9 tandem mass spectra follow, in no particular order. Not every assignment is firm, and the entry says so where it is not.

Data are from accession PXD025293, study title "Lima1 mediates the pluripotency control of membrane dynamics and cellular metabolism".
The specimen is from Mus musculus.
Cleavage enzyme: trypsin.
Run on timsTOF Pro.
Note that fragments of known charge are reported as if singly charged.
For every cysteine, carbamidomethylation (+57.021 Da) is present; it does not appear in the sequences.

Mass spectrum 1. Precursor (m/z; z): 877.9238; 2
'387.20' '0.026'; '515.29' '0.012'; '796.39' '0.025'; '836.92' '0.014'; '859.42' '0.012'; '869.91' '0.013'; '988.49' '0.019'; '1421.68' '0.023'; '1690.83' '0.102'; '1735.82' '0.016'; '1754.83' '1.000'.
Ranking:
#1 YGISSM(ox)IQSQEKPDR | probable
Ion assignments: y3+ 387.20 | y4+ 515.29 | y14++ 796.39 | y7+ 859.42 | y12+ 1421.68 | p+ 1754.83

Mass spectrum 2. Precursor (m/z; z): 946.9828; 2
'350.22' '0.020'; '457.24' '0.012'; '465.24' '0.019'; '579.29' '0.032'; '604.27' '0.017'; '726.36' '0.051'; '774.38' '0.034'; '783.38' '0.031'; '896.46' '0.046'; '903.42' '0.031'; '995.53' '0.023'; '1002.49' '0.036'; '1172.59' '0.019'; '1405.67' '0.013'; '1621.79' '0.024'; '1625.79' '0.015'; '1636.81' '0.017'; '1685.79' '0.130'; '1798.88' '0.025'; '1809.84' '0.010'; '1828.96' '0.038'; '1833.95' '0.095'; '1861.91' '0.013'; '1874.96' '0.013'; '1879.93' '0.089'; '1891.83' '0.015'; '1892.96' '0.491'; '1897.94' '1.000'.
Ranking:
#1 AGKPVICATQM(ox)LESMIK | outside chance
#2 AGKPVICATQMLESM(ox)IK | outside chance
Positional isomers that this scan does not fully resolve.
Ion assignments for the first candidate: y14+ 1636.81 | p+ 1892.96

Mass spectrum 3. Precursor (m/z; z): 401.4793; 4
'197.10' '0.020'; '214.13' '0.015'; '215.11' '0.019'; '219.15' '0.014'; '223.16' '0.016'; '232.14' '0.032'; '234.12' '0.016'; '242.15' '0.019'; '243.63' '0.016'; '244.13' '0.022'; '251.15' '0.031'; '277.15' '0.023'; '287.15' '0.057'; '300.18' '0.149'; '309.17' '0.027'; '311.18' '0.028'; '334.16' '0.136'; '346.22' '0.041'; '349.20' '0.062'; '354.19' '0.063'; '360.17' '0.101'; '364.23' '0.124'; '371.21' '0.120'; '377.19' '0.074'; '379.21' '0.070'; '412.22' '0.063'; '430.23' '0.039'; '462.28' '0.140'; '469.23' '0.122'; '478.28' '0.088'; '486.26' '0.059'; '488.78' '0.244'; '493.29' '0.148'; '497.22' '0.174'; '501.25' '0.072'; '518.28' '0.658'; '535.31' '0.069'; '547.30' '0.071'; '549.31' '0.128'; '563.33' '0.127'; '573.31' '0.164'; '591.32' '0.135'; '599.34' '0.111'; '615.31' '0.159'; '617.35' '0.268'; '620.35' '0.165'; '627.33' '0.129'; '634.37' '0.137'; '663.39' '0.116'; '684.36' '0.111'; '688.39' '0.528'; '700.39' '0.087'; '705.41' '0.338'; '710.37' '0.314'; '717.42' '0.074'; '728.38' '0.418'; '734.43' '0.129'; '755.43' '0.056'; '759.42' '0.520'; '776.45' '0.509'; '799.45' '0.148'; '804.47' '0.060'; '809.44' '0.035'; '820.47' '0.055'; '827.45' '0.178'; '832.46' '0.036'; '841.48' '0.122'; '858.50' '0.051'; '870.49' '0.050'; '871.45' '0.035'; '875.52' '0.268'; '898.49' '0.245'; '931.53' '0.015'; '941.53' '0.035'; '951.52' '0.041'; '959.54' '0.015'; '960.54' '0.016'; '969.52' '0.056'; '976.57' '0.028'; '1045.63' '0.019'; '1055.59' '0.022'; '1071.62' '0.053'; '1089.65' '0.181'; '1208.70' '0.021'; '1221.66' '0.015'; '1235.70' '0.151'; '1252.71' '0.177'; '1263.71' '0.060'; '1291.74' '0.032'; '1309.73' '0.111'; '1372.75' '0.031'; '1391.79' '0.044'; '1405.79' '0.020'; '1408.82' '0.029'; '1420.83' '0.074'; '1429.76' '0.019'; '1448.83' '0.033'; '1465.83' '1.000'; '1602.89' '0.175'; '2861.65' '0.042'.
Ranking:
#1 HGRYLTVAAVFRGR | secure
Ion assignments: y2-H2O+ 214.13 | y2-NH3+ 215.11 | y2+ 232.14 | VAA internal 242.15 | YL internal 277.15 | b3-NH3+ 334.16 | y3-NH3+ 371.21 | GRY internal 377.19 | y9++ 488.78 | b4-NH3+ 497.22 | y4-NH3+ 518.28 | y4+ 535.31 | a5+ 599.34 | y5-NH3+ 617.35 | b5+ 627.33 | y5+ 634.37 | y6-NH3+ 688.39 | a6+ 700.39 | y6+ 705.41 | b6-H2O+ 710.37 | b6+ 728.38 | y7-NH3+ 759.42 | y7+ 776.45 | a7+ 799.45 | b7-H2O+ 809.44 | b7+ 827.45 | y8-NH3+ 858.50 | a8+ 870.49 | y8+ 875.52 | b8+ 898.49 | a9+ 941.53 | b9-H2O+ 951.52 | y9-NH3+ 959.54 | y9-NH3+ M+1 960.54 | b9+ 969.52 | y9+ 976.57 | y10+ 1089.65 | y11+ 1252.71 | y12-NH3+ 1391.79 | y12+ 1408.82 | y13+ 1465.83 | p+ 1602.89

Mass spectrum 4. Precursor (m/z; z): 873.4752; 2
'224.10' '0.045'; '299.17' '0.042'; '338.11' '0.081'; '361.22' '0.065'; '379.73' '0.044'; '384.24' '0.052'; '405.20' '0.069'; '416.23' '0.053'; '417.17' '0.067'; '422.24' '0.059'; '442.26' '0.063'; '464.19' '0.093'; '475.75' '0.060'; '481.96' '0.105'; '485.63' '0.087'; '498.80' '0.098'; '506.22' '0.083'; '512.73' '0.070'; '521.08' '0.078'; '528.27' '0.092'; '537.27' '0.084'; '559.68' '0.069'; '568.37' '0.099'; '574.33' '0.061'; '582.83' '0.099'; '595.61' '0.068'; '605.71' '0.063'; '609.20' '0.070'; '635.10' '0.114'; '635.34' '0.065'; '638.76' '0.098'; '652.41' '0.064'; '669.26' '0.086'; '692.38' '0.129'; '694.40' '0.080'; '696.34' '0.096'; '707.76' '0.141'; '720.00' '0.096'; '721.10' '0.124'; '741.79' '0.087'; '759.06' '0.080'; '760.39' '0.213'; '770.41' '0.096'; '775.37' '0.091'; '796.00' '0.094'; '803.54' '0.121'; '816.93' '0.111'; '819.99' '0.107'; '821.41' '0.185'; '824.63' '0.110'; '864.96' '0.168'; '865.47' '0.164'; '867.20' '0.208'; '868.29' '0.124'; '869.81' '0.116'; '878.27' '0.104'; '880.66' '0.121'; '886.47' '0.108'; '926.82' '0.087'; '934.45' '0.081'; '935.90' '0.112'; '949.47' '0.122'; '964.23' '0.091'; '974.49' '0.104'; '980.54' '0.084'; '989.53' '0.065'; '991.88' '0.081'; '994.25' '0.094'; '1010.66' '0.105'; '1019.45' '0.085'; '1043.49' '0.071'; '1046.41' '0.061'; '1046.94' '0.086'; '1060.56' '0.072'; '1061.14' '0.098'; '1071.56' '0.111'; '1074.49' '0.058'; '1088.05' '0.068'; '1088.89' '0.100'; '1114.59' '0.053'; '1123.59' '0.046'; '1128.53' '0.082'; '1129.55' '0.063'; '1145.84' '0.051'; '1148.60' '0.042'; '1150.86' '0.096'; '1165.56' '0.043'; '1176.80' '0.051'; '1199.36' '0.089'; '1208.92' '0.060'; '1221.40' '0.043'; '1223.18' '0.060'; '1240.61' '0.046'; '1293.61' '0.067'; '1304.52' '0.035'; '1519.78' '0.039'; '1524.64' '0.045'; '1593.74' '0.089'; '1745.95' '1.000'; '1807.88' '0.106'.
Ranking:
#1 LLLLDTQQESGM(ox)LLR | probable
Ion assignments: b5+ 568.37 | y6+ 692.38 | y13++ 760.39 | y14++ 816.93 | p-NH3++ 864.96 | y10-CH4SO+ 1114.59 | b10-H2O+ 1123.59 | y11+ 1293.61 | y13+ 1519.78 | p+ 1745.95

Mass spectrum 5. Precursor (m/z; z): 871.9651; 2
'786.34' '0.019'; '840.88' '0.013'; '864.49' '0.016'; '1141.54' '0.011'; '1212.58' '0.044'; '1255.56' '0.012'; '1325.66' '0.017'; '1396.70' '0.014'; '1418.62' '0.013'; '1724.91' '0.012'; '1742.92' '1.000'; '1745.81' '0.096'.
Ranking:
#1 RQEQEDLELAIALSK | probable
Ion assignments: b6+ 786.34 | b9+ 1141.54 | b10+ 1212.58 | b11+ 1325.66 | b12+ 1396.70 | p+ 1742.92

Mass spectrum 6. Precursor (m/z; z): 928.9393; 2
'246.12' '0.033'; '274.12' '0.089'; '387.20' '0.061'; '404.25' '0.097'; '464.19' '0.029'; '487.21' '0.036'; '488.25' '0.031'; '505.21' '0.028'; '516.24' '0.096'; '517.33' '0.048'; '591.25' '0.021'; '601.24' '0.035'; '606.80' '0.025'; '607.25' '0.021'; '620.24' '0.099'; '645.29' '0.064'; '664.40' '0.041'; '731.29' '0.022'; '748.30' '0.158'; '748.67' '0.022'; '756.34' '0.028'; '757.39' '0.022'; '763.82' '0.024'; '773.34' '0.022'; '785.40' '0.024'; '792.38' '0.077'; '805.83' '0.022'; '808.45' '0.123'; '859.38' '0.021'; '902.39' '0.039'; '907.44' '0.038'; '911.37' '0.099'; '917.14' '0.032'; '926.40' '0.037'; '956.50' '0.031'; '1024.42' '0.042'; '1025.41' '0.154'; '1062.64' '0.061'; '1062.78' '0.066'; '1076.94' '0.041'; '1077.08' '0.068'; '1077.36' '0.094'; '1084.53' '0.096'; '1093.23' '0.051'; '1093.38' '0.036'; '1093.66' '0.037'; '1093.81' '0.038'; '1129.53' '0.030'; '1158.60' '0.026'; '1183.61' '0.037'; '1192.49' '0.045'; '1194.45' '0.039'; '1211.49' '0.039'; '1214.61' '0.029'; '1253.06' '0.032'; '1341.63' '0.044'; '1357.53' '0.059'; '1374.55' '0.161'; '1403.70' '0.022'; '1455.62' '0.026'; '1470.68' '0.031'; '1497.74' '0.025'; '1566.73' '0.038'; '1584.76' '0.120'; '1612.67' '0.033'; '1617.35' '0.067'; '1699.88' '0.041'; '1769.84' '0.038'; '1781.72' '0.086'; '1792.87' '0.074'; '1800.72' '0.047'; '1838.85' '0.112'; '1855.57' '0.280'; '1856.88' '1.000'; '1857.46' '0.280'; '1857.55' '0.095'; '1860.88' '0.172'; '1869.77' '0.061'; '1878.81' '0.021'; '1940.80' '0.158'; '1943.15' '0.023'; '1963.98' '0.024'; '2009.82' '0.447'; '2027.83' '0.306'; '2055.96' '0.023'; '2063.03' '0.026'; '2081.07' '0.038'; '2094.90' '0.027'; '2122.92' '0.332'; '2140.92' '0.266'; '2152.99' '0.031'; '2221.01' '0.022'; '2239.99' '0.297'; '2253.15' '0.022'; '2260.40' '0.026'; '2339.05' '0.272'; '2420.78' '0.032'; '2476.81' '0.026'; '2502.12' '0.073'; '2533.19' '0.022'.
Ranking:
#1 SWIEEQEM(ox)GSFLSVAK | probable
Ion assignments: a2+ 246.12 | b2+ 274.12 | b3+ 387.20 | y4+ 404.25 | a4+ 488.25 | b4+ 516.24 | y5+ 517.33 | y11++ 606.80 | b5+ 645.29 | y6+ 664.40 | b6+ 773.34 | y14++ 792.38 | y8+ 808.45 | b7+ 902.39 | y10+ 1084.53 | y12+ 1341.63 | y13+ 1470.68 | y14-NH3+ 1566.73 | y15+ 1769.84 | p+ 1856.88

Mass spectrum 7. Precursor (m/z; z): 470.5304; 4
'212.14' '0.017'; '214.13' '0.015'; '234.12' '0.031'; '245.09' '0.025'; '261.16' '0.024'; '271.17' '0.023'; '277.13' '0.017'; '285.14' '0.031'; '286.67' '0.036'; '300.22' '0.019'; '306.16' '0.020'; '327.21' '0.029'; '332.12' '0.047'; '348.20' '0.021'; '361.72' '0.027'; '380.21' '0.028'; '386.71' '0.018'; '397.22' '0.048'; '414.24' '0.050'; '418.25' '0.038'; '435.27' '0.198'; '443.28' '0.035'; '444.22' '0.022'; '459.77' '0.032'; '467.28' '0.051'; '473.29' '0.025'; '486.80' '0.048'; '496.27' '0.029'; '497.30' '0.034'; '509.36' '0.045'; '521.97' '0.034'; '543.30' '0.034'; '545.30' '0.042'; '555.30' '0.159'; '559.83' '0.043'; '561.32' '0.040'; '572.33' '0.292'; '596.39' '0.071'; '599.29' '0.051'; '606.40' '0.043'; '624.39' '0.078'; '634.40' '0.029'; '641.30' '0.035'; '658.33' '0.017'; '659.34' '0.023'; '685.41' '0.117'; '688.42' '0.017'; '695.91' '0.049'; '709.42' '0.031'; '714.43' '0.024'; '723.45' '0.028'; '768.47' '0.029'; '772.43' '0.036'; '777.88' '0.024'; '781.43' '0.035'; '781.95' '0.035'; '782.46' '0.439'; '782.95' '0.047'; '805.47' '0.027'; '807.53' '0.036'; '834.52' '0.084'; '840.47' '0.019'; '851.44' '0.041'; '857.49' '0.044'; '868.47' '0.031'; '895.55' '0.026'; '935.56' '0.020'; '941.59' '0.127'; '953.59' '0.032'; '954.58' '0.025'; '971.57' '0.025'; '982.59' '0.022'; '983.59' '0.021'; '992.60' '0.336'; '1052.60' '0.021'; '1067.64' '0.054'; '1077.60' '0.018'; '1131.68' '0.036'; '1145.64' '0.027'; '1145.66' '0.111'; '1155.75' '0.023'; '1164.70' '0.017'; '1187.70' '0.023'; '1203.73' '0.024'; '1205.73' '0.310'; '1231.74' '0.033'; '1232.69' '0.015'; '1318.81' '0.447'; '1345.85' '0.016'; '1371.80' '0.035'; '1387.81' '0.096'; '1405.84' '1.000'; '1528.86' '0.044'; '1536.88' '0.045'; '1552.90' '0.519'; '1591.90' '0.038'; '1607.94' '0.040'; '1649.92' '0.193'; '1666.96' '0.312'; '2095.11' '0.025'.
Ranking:
#1 VLNFSLGRPLPLHFLR | secure
Ion assignments: GR internal 214.13 | FL internal 261.16 | y2-NH3+ 271.17 | y4++ 286.67 | LGR internal 327.21 | PLH internal 348.20 | SLGR internal 414.24 | y3-NH3+ 418.25 | y3+ 435.27 | y4-NH3+ 555.30 | y4+ 572.33 | y5+ 685.41 | y6+ 782.46 | y7+ 895.55 | y8+ 992.60 | y9-NH3+ 1131.68 | y10+ 1205.73 | y11+ 1318.81 | y12-H2O+ 1387.81 | y12+ 1405.84 | y13+ 1552.90 | b14+ 1591.90 | y14-NH3+ 1649.92 | y14+ 1666.96

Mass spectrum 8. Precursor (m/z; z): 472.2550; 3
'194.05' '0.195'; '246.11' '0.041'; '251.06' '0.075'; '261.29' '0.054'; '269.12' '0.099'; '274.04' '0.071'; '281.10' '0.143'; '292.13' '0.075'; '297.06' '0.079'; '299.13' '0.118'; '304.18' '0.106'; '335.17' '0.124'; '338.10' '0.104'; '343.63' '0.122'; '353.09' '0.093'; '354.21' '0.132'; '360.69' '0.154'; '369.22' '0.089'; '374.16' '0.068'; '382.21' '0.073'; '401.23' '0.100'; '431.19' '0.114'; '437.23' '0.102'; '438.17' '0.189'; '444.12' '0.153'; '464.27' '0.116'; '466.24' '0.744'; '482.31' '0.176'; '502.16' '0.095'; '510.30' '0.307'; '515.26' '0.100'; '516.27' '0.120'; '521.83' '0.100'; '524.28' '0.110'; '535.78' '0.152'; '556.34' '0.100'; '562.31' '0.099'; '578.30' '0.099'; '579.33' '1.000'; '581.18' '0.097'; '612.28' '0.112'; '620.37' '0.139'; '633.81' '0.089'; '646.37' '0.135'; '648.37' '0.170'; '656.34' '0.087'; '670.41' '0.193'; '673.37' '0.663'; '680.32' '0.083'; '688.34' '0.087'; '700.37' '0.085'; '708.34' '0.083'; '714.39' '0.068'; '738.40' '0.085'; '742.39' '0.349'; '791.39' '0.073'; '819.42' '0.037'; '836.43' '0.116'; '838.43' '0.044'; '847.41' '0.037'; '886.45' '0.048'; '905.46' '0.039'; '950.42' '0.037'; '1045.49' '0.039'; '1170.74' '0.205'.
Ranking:
#1 KPGNIYYLYQR | probable
Ion assignments: PGNI internal 382.21 | y3+ 466.24 | a5+ 482.31 | b5+ 510.30 | y4+ 579.33 | b6-NH3+ 656.34 | b6+ 673.37 | PGNIYY internal 708.34 | y5+ 742.39 | b7+ 836.43 | y6+ 905.46

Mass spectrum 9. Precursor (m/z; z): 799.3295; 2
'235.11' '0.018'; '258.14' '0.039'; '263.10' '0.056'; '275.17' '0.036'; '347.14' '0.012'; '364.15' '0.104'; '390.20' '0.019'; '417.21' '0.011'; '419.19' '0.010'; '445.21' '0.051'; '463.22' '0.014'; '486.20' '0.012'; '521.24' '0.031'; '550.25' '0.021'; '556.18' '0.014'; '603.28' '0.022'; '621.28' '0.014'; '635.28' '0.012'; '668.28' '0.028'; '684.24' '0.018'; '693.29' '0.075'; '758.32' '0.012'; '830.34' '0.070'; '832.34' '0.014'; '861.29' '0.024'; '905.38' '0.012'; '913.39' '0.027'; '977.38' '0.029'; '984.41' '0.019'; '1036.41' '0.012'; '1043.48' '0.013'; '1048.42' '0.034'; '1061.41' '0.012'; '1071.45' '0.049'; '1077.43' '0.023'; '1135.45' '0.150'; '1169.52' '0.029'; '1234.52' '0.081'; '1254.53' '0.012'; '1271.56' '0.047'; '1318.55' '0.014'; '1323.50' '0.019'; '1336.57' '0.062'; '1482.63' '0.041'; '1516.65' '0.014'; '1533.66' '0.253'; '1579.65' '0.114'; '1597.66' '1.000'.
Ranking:
#1 DFTVSAM(ox)HGDMDQK | secure
Ion assignments: a2+ 235.11 | y2-NH3+ 258.14 | b2+ 263.10 | y2+ 275.17 | b3+ 364.15 | y3+ 390.20 | b4-H2O+ 445.21 | b4+ 463.22 | y4+ 521.24 | b5+ 550.25 | b6-H2O+ 603.28 | b6+ 621.28 | y12++ 668.28 | y6+ 693.29 | y7+ 830.34 | b8+ 905.38 | y8-CH4SO+ 913.39 | y8+ 977.38 | y9-CH4SO+ 984.41 | y9+ 1048.42 | y10-CH4SO+ 1071.45 | b10+ 1077.43 | y10+ 1135.45 | y11+ 1234.52 | y12-CH4SO+ 1271.56 | b12+ 1323.50 | y13+ 1482.63 | p+ 1597.66